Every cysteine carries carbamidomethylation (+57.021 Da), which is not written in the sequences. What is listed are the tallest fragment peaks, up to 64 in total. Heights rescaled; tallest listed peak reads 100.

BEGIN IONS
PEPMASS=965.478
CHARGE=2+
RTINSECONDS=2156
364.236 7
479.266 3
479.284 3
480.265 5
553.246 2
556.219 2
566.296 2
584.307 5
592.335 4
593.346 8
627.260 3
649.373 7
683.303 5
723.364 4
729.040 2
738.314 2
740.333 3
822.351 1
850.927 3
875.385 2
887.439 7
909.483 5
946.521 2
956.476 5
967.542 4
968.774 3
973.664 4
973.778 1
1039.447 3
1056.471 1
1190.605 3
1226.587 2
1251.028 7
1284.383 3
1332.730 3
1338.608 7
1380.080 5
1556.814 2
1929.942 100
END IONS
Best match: IHIDLGGPAAADMTYTQR
Estimated probability: 90%
Elemental formula: C83H132N24O27S; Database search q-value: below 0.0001; Source protein: Glycerophosphotransferase-related protein (CCNA_01225, A0A0H3C7F6); Position in protein: 256-273; Organism: Caulobacter vibrioides; Residues the ladder does not order: I1-I3, G7-A9, A10-D12, M13-R18
Fragment matches: 364.24 (b3) | 479.27 (b4) | 566.30 (b12++) | 592.34 (b5) | 649.37 (b6) | 956.48 (precursor-H2O++) | 1039.45 (y9-NH3) | 1056.47 (y9) | 1338.61 (y13)

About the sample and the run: Sample: Caulobacter vibrioides NA1000. Conditions of this sample: strain: NA1000; material: whole cells. Proteins were digested with trypsin. MS used: timsTOF Pro.